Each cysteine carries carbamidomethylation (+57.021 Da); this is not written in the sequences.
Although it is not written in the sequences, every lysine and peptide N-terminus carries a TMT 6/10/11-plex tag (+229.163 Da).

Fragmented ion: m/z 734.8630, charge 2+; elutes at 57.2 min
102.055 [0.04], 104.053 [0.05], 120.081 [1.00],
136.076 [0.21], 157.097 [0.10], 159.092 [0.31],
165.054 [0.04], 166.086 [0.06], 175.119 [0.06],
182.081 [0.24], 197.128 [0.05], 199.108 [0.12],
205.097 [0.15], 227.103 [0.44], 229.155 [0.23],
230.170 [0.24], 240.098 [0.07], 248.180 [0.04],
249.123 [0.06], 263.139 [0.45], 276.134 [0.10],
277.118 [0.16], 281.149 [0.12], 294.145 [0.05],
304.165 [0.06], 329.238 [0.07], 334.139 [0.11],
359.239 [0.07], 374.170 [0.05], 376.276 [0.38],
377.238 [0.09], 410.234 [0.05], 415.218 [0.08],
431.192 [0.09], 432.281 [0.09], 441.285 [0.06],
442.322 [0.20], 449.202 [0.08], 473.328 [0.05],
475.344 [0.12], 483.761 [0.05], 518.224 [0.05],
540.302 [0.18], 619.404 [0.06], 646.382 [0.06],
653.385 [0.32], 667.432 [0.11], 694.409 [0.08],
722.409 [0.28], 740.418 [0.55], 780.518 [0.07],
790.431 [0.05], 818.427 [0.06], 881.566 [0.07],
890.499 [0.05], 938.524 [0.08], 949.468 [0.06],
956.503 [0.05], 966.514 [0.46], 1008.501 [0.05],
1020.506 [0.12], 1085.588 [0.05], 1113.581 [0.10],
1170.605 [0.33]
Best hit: VM[Oxidation]EGGVMAWPF
P(correct): 75%
Observed mass: 1467.711 Da
Explained peaks: immonium F (120.081), y2 (263.139), immonium W (159.092), cleaved tag (230.170), b8 (1020.506), b1 (329.238), y1 (166.086), b6 (818.427), b7 (949.468), a6 (790.431), immonium M (104.053), b8-CH4SO (956.503), immonium E (102.055)

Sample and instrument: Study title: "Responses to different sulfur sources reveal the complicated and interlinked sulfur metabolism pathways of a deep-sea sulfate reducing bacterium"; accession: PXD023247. Taxonomy: Oceanidesulfovibrio marinus. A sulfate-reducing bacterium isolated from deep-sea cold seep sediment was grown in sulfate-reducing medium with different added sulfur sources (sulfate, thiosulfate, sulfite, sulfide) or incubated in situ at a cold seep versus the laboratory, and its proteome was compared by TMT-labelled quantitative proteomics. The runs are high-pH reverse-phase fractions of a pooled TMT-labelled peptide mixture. Conditions of this sample: run type: fraction series; strain: CS1; material: cells. Digestion protease: trypsin. The instrument in this experiment was Q Exactive Plus; ions were fragmented by HCD.